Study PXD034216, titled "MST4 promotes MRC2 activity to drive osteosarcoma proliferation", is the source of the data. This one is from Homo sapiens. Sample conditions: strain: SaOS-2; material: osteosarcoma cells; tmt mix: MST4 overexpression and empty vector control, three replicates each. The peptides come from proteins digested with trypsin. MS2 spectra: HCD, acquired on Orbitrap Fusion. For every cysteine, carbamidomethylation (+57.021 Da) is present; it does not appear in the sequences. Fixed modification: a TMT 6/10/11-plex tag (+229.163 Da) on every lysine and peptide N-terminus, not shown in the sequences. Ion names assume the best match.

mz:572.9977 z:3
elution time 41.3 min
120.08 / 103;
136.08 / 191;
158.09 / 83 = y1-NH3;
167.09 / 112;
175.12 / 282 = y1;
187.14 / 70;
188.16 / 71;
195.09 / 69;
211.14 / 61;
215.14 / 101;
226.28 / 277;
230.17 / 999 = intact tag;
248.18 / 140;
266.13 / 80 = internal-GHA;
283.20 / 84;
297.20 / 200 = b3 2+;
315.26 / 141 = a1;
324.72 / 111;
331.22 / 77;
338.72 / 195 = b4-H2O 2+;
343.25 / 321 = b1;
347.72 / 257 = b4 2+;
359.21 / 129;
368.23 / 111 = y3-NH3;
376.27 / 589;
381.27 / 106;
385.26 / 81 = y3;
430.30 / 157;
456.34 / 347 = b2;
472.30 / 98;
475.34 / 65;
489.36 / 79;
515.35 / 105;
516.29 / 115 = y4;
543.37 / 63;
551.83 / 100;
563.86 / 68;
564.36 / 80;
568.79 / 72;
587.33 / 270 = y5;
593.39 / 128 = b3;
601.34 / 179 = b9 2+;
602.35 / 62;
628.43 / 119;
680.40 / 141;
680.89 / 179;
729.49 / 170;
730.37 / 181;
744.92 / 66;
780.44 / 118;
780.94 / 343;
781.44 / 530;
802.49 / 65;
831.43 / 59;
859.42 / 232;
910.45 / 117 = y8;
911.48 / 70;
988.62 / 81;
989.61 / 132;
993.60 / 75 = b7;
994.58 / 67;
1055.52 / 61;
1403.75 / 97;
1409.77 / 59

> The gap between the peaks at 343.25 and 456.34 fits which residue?
For a gap of 113.09, the match is leucine or isoleucine (L/I), with residue mass 113.08.

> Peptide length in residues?
It has 13 residues.

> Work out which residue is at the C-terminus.
R (arginine).

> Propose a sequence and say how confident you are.
- LLHTLEGHAMPIR [confident]

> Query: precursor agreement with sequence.
The expected m/z is 572.9975, making the error +0.3 ppm.

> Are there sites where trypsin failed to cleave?
No site was missed.